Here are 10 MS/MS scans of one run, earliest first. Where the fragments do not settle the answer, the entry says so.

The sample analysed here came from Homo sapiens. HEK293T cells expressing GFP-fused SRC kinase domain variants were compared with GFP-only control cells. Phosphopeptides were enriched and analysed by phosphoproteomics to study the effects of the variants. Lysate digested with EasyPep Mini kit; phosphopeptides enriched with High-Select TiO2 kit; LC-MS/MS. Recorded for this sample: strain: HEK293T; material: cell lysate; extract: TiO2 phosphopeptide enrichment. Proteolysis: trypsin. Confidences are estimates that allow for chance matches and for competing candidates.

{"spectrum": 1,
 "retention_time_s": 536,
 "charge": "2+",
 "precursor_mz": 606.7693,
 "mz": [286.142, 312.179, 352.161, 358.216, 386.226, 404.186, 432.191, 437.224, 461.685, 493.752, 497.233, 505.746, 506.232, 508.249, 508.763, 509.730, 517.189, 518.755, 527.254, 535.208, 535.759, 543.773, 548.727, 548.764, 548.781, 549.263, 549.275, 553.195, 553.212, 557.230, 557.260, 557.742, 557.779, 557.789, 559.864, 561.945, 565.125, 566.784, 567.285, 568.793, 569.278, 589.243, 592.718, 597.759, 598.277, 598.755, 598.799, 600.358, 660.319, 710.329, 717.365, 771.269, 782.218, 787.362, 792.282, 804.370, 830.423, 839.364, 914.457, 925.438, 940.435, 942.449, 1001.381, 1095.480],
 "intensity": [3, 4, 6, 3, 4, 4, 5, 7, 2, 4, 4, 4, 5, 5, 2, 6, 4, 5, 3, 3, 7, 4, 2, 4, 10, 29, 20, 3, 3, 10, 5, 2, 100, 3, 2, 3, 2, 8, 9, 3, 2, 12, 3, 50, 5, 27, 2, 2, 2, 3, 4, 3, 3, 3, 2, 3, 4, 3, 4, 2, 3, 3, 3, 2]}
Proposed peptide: QRTS(ph)GSGFHR
How sure: toss-up
Runners-up: QRT(ph)SGSGFHR, long shot
Positional isomers that this scan does not fully resolve.
From protein: Pre-mRNA-splicing regulator WTAP (WTAP, Q15007)
Peak assignments, assuming the first:
- 312.18: y2+
- 358.22: a3+
- 493.75: y9-H3PO4++
- 535.21: b4-H2O+
- 553.21: b4+
- 557.78: precursor-H3PO4++
- 597.76: precursor-H2O++
- 660.32: y6+
- 940.44: b9-H3PO4+

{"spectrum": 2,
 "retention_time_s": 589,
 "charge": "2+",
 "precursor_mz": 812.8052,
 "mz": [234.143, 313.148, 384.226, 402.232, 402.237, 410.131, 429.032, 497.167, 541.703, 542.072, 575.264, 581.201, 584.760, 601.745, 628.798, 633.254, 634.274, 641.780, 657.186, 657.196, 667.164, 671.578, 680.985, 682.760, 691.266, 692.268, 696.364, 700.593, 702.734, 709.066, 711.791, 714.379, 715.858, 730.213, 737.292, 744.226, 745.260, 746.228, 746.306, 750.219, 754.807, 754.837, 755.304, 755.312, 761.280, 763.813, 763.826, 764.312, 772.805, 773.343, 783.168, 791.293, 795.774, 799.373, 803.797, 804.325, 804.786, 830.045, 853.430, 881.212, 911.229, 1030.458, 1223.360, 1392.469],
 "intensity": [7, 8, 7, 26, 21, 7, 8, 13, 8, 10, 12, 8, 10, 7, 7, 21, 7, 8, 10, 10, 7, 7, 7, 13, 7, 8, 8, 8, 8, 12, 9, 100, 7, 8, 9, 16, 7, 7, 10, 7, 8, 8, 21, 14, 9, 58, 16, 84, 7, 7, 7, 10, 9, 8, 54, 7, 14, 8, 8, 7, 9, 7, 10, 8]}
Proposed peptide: DEDHC(cam)SS(ph)PGGTPASK
How sure: near certain
Calculated mass: 1623.5872 Da
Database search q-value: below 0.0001
Order taken from the database: D1-D3, P8-T11, P12-A13, S14-K15
Peak assignments:
- 234.14: y2+
- 384.23: y4-H2O+
- 402.24: y4+
- 497.17: b4+
- 633.25: y12++
- 641.78: y13-H3PO4++
- 657.20: b5+
- 696.36: y8-H2O+
- 714.38: y8+
- 744.23: b6+
- 763.81: precursor-H3PO4++
- 764.31: precursor-H3PO4++ 13C
- 803.80: precursor-H2O++
- 911.23: b7+
- 1030.46: y11-H3PO4+
- 1223.36: b11+

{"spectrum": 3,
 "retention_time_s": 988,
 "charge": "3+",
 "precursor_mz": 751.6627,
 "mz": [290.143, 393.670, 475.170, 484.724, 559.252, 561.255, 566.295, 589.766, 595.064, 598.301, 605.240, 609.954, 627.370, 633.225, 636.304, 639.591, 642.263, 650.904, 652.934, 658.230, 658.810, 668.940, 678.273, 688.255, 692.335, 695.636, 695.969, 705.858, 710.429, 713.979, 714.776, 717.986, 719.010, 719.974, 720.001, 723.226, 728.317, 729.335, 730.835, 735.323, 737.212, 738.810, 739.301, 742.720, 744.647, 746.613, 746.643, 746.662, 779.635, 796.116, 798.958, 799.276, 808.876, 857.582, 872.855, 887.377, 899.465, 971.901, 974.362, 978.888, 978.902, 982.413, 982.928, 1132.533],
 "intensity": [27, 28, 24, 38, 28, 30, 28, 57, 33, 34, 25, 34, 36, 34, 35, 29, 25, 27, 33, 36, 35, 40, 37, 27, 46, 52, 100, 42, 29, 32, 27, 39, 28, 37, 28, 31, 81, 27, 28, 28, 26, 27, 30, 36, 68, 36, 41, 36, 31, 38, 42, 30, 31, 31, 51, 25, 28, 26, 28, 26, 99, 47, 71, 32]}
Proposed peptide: APKPDGPGGGPGGSHMGGNYGDDR
How sure: very likely
Calculated mass: 2251.9665 Da
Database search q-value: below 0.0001
From protein: RNA-binding protein FUS (FUS, P35637)
Order taken from the database: A1-P2, P4-D5, P7-G9, G10-S14, H15-G17, N19-D22, D23-R24
Peak assignments:
- 290.14: y2+
- 566.30: b6+
- 652.93: y21+++
- 695.64: y22+++
- 695.97: y22+++ 13C
- 729.34: b17++
- 738.81: y15++
- 739.30: y6+
- 872.86: y19++
- 887.38: b20-H2O++
- 978.90: y21++
- 982.41: b22++
- 1132.53: b14+

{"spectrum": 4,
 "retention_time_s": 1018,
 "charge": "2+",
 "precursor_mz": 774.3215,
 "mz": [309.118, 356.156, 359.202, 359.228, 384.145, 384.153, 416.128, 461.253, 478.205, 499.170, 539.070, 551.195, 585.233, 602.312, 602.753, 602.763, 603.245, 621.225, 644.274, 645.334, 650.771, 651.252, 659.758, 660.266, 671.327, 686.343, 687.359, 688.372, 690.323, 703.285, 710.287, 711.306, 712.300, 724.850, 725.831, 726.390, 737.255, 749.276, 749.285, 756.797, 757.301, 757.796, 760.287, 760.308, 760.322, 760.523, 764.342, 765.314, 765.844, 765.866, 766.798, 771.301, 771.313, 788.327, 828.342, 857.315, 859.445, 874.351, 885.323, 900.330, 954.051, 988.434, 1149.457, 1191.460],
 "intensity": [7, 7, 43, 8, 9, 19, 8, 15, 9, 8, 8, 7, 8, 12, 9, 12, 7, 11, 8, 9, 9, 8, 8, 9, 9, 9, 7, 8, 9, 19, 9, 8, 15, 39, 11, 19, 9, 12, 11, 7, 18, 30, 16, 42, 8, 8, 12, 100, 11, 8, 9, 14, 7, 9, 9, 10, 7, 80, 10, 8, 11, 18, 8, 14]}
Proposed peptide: QTNGC(cam)LNGY(ph)TPSR
How sure: very likely
Calculated mass: 1546.6236 Da
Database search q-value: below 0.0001
From protein: Uridine-cytidine kinase 2 (UCK2, Q9BZX2)
Order taken from the database: G4-L6, Y9-T10, P11-R13
Peak assignments:
- 359.20: y3+
- 384.15: b4-NH3+
- 602.75: y10++
- 650.77: y11-H2O++
- 651.25: y11-NH3++
- 659.76: y11++
- 660.27: y11++ 13C
- 703.29: y5+
- 710.29: y12++
- 760.31: y6+
- 765.31: precursor-H2O++
- 771.31: b7-NH3+
- 788.33: b7+
- 828.34: b8-NH3+
- 857.32: y7-NH3+
- 874.35: y7+

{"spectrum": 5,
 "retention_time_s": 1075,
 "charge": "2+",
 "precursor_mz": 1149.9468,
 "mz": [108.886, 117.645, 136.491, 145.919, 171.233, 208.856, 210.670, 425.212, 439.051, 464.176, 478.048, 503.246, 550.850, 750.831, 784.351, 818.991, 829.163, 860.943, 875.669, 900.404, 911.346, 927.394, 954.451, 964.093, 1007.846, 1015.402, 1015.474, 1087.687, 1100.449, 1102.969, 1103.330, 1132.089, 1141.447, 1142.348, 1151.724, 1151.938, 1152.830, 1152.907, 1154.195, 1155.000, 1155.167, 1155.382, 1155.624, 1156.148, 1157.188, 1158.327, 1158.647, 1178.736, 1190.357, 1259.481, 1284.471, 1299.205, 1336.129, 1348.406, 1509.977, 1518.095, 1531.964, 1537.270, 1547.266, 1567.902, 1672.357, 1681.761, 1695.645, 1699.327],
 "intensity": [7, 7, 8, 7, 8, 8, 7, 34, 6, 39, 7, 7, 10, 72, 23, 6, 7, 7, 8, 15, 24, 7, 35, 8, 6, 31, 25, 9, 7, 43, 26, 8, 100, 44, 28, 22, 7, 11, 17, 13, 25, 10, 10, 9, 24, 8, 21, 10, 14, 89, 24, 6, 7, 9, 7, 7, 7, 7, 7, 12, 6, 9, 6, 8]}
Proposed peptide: VSTHSQEMDSGTEY(ph)GMGSSTK
How sure: long shot
Runners-up: VSTHSQEMDSGTEYGMGSS(ph)TK, long shot; VSTHSQEMDSGTEYGMGS(ph)STK, long shot; VSTHSQEMDSGTEYGMGSST(ph)K, long shot
Positional isomers that this scan does not fully resolve.
Peak assignments, assuming the first:
- 425.21: b4+
- 900.40: b8+
- 1015.40: b9+
- 1141.45: precursor-NH3++
- 1284.47: y12+

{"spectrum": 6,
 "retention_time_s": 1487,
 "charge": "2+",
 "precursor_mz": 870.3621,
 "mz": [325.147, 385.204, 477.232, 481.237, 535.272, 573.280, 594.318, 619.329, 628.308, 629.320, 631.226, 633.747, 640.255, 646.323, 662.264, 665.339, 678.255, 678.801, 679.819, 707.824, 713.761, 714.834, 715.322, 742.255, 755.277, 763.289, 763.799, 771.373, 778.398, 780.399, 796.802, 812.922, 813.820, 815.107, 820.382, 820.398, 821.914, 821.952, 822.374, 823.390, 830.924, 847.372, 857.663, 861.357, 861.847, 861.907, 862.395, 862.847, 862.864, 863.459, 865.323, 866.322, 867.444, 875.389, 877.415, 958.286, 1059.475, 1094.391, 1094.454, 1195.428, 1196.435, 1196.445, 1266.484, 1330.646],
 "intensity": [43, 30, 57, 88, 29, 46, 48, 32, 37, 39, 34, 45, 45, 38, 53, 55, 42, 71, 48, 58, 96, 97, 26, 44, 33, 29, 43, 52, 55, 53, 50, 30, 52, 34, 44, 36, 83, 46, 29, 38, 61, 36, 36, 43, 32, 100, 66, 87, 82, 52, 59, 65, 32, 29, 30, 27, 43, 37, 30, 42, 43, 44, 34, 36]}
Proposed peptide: ITVC(cam)ATNDSY(ph)QMTR
How sure: near certain
Calculated mass: 1738.7056 Da
From protein: RNA polymerase II elongation factor ELL2 (ELL2, O00472)
Order taken from the database: N7-D8, S9-Y10, Q11-R14
Peak assignments:
- 535.27: y4+
- 628.31: b6-H2O+
- 633.75: y10++
- 646.32: b6+
- 713.76: y11++
- 763.29: y12++
- 813.82: y13++
- 861.36: precursor-H2O++
- 861.85: precursor-NH3++
- 865.32: y6+
- 866.32: y6+ 13C
- 875.39: b8+
- 1094.39: y8+
- 1195.43: y9+
- 1196.44: y9+ 13C
- 1266.48: y10+

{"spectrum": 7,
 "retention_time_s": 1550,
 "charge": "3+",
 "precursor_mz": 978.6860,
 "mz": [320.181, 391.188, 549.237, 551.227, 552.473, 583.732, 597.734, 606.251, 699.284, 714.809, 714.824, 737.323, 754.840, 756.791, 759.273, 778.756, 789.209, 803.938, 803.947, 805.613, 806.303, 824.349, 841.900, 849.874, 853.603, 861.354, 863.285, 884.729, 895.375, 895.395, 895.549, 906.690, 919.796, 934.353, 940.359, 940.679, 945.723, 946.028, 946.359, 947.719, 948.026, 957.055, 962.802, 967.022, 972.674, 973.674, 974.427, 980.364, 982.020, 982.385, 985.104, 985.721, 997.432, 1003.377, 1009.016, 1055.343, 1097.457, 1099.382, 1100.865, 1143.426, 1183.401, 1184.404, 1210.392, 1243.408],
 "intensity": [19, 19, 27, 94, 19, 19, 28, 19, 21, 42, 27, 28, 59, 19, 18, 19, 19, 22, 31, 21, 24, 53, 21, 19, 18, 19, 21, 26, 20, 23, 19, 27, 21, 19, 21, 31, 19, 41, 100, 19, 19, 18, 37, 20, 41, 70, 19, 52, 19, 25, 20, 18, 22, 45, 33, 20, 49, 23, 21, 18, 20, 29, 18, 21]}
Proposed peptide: RYEPY(ph)GMY(ph)SDDDANSDASSVC(cam)SER
How sure: toss-up
Runners-up: RY(ph)EPYGMY(ph)SDDDANSDASSVC(cam)SER, long shot; RY(ph)EPY(ph)GMYSDDDANSDASSVC(cam)SER, long shot; RYEPYGMY(ph)S(ph)DDDANSDASSVC(cam)SER, long shot
Positional isomers that this scan does not fully resolve.
From protein: CLIP-associating protein 1 (CLASP1, Q7Z460)
Peak assignments, assuming the first:
- 391.19: y3+
- 549.24: y10++
- 551.23: y4+
- 597.73: y11-NH3++
- 606.25: y11++
- 699.28: y13++
- 737.32: y6+
- 756.79: y14++
- 824.35: y7+
- 895.40: y8+
- 946.03: precursor-H3PO4+++
- 946.36: precursor-H3PO4+++ 13C
- 962.80: b15++
- 972.67: precursor-H2O+++
- 1097.46: y10+
- 1183.40: b20-H2O++
- 1243.41: y21++

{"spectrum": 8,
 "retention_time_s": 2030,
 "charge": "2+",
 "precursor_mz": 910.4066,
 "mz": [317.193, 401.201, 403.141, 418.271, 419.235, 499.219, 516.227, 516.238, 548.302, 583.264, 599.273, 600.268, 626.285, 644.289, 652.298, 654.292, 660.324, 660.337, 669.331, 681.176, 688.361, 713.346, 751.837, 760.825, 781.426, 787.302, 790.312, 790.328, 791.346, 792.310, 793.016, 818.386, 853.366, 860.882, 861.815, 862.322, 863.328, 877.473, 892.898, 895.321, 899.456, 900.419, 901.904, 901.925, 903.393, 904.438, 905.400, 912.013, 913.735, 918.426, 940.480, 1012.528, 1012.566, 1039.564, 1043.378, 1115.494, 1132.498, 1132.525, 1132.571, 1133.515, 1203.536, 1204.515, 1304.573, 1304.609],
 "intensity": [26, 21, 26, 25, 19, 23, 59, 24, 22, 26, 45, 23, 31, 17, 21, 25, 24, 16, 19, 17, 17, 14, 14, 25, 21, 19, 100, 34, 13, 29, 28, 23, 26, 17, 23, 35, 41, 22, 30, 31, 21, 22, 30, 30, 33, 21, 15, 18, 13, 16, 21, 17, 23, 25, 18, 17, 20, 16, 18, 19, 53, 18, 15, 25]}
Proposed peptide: EGITDTAQTIY(ph)ETAAR
How sure: very likely
Runners-up: EGITDTAQTIYET(ph)AAR, long shot
Positional isomers that this scan does not fully resolve.
Calculated mass: 1818.8037 Da
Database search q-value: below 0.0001
From protein: Autophagy-related protein 2 homolog B (ATG2B, Q96BY7)
Order taken from the database: E1-I3, Q8-T9, Y11-T13, A14-R16
Peak assignments, assuming the first:
- 317.19: y3+
- 401.20: b4+
- 516.23: b5+
- 599.27: b6-H2O+
- 644.29: y11-NH3++
- 760.83: y13++
- 790.31: y6+
- 903.39: y7+
- 1132.50: y9+
- 1203.54: y10+
- 1304.57: y11+

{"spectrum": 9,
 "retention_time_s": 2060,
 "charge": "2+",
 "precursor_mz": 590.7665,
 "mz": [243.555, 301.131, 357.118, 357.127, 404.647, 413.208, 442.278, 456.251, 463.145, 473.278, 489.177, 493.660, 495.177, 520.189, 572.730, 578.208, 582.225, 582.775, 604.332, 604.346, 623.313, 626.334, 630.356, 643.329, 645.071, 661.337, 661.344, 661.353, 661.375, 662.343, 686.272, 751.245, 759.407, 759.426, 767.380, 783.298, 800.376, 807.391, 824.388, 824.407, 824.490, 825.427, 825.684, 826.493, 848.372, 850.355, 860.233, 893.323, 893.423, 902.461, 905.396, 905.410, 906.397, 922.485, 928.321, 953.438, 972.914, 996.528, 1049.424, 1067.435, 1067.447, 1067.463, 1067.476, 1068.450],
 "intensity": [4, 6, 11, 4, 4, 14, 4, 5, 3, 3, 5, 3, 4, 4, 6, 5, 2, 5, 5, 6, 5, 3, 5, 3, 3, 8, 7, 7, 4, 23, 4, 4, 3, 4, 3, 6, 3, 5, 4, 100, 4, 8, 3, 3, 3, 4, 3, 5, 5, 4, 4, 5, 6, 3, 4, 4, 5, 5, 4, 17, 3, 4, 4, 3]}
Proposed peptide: IY(ph)YGMNALR
How sure: near certain
Calculated mass: 1179.5148 Da
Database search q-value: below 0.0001
From protein: Transcription termination factor 1 (TTF1, Q15361)
Order taken from the database: N6-A7, L8-R9
Peak assignments:
- 357.12: b2+
- 456.25: y4-NH3+
- 473.28: y4+
- 520.19: b3+
- 604.33: y5+
- 661.34: y6+
- 807.39: y7-NH3+
- 824.41: y7+
- 893.32: b7+
- 1067.44: y8+

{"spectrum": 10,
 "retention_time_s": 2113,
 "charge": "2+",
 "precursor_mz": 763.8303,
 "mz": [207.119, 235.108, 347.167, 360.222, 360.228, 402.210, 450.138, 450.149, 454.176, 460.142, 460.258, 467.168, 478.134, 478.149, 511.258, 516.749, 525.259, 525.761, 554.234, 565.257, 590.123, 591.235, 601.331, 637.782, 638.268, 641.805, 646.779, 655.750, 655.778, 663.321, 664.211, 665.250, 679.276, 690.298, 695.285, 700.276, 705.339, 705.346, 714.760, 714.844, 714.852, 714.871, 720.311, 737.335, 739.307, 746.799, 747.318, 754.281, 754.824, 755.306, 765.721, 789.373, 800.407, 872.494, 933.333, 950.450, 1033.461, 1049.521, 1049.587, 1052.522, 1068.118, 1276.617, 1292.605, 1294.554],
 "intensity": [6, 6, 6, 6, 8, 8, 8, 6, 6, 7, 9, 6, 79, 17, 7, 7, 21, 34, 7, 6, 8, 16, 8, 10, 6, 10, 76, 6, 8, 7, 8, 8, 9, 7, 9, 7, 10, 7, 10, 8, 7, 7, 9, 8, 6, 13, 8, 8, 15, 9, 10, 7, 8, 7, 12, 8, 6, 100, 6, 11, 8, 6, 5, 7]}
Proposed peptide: SFY(ph)PY(ph)IHVVNK
How sure: very likely
Calculated mass: 1525.6408 Da
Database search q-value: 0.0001
From protein: Transcription factor 20 (TCF20, Q9UGU0)
Order taken from the database: P4-V8, V9-K11
Peak assignments:
- 235.11: b2+
- 360.22: y3+
- 450.14: a3+
- 454.18: internal PY(ph)I
- 478.13: b3+
- 516.75: y8-NH3++
- 525.26: y8++
- 591.24: internal PY(ph)IH
- 638.27: y9-NH3++
- 646.78: y9++
- 690.30: internal PY(ph)IHV
- 714.84: precursor-H3PO4++
- 720.31: y10++
- 754.82: precursor-H2O++
- 755.31: precursor-NH3++
- 789.37: internal PY(ph)IHVV
- 1049.52: y8+